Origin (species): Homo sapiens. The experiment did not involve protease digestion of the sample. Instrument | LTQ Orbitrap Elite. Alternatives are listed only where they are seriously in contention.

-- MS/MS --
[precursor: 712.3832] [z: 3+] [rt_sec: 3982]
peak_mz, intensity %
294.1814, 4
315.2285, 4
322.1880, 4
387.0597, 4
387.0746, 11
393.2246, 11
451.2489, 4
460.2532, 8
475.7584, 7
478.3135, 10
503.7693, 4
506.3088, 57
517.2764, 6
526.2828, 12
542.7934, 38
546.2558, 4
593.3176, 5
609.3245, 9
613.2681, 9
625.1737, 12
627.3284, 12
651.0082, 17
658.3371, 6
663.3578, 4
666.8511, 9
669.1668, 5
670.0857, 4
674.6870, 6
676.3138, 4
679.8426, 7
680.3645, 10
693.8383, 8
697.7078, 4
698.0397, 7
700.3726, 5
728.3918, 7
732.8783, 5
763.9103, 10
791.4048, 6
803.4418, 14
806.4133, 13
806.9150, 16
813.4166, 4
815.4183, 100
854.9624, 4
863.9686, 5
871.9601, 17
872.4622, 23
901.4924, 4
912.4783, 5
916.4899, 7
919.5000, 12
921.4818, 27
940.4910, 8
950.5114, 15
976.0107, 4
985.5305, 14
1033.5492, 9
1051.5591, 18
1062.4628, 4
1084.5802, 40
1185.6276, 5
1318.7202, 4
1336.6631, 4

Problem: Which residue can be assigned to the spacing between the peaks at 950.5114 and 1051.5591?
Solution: Subtraction gives 101.0477, which matches the residue mass of threonine (T) (101.0477).

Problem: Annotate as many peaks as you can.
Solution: 294.1814: y2, 322.1880: int(AHL), 393.2246: b4, 475.7584: b9++, 478.3135: a5, 506.3088: b5, 517.2764: b10-H2O++, 526.2828: b10++, 542.7934: y10++, 546.2558: int(PAEFT), 593.3176: y11++, 609.3245: y5, 627.3284: y17+++, 651.0082: y18+++, 658.3371: y12-NH3++, 666.8511: y12++, 674.6870: y19+++, 680.3645: y6, 728.3918: b14++, 763.9103: b15++, 803.4418: b8, 806.4133: y15-H2O++, 806.9150: y15-H2O++ iso1, 815.4183: y15++, 854.9624: b17-H2O++, 863.9686: b17++, 871.9601: y16++, 872.4622: y16++ iso1, 912.4783: b18-H2O++, 916.4899: y8, 921.4818: b18++, 940.4910: y17++, 950.5114: b9, 976.0107: y18++, 985.5305: b19++, 1033.5492: b10-H2O, 1051.5591: b10, 1084.5802: y10, 1185.6276: y11, 1318.7202: b13

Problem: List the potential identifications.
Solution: LAAHLPAEFTPAVHASLDKF
Confidence in the match: firm, 99%